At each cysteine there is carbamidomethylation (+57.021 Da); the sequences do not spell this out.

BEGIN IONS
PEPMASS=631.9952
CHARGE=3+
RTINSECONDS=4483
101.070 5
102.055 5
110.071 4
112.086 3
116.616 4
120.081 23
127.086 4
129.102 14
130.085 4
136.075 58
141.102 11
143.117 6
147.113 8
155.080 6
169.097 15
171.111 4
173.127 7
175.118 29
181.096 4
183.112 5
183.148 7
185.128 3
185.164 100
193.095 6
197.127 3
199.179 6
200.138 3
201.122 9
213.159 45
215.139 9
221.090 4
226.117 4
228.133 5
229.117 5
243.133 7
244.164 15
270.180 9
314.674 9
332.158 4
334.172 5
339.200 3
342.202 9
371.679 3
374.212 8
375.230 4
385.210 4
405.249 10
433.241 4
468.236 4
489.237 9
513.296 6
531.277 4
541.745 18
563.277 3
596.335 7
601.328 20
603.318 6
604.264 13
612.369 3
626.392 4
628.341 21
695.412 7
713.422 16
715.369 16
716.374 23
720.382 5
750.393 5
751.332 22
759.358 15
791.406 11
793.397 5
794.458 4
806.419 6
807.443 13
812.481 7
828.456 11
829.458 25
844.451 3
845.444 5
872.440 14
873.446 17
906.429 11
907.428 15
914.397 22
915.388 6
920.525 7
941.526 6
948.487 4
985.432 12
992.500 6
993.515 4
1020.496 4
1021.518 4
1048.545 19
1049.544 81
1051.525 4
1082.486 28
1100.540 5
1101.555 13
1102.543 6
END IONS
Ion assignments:
imm(Q): 101.070
imm(R-NH3): 112.086
imm(F): 120.081
imm(Y): 136.075
y1: 175.118
internal AVV: 270.180
internal PAY: 332.158
y3: 374.212
y4: 489.237
b5: 513.296
y9 2+: 541.745
y5: 604.264
b6: 612.369
b7-H2O: 695.412
b7: 713.422
y6: 751.332
b8: 812.481
y7: 914.397
y8: 985.432
y9: 1082.486
Suggested sequence: VKDAVVTVPAYFN(+0.98)DAQR [99%]
Formula: C85H132N22O27
Precursor mass error: +0.3 ppm
Explained intensity: 27%
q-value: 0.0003
Protein match: Uncharacterized protein (AXG93_4324s1140, A0A176VZV9)
Residues: 166-182
Taxon: Marchantia polymorpha

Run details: The sample comes from Marchantia polymorpha. Experimental condition: run type: fraction series; material: thallus with rhizoids; pooled conditions: Tak-1, Tak-2, Mpfer-1, Mpmri-1; extract: strong cation exchange fractionation; fraction: SCX fraction 7. Digest: trypsin. The spectra come from Q Exactive Plus, and fragmentation was by HCD.